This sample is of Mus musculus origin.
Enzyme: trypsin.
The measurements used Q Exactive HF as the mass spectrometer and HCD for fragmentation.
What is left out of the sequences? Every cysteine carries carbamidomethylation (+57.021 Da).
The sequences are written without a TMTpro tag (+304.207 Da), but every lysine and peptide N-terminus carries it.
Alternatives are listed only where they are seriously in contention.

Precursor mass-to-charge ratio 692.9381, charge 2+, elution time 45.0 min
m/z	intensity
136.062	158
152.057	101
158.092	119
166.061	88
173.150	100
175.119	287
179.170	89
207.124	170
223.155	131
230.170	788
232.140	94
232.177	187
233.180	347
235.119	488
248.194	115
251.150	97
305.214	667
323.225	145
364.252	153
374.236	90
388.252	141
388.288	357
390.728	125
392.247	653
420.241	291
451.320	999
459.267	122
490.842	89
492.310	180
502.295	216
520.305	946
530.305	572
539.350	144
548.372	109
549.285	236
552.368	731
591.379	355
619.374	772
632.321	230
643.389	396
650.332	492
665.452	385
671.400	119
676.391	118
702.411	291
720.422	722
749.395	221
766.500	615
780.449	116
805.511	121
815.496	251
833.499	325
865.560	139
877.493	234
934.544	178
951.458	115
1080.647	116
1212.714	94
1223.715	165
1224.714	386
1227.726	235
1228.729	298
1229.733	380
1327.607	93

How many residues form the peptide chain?
The peptide is 7 residues long.

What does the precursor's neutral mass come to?
Computed: 1383.862 Da. Method: (m/z − 1.00728) × 2.

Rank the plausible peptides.
SQVTLTK
Estimated confidence: confident, 99%

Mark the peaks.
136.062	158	?
152.057	101	?
158.092	119	?
166.061	88	?
173.150	100	?
175.119	287	?
179.170	89	?
207.124	170	?
223.155	131	?
230.170	788	?
232.140	94	?
232.177	187	?
233.180	347	?
235.119	488	?
248.194	115	?
251.150	97	?
305.214	667	cleaved tag
323.225	145	?
364.252	153	a1
374.236	90	?
388.252	141	?
388.288	357	?
390.728	125	?
392.247	653	b1
420.241	291	?
451.320	999	y1
459.267	122	?
490.842	89	?
492.310	180	a2
502.295	216	b2-H2O
520.305	946	b2
530.305	572	?
539.350	144	?
548.372	109	?
549.285	236	?
552.368	731	y2
591.379	355	a3
619.374	772	b3
632.321	230	?
643.389	396	?
650.332	492	?
665.452	385	y3
671.400	119	?
676.391	118	?
702.411	291	b4-H2O
720.422	722	b4
749.395	221	?
766.500	615	y4
780.449	116	?
805.511	121	a5
815.496	251	b5-H2O
833.499	325	b5
865.560	139	y5
877.493	234	?
934.544	178	?
951.458	115	?
1080.647	116	?
1212.714	94	?
1223.715	165	?
1224.714	386	?
1227.726	235	?
1228.729	298	?
1229.733	380	?
1327.607	93	?
Further peaks fit a co-eluting peptide: DETVSDCSPHIANIGR, 3+, precursor 692.35. Ions: 175.119: y1, 232.140: y2, 459.267: y4, 530.305: y5, 549.285: b2, 643.389: y6, 650.332: b3, 780.449: y7, 951.458: b6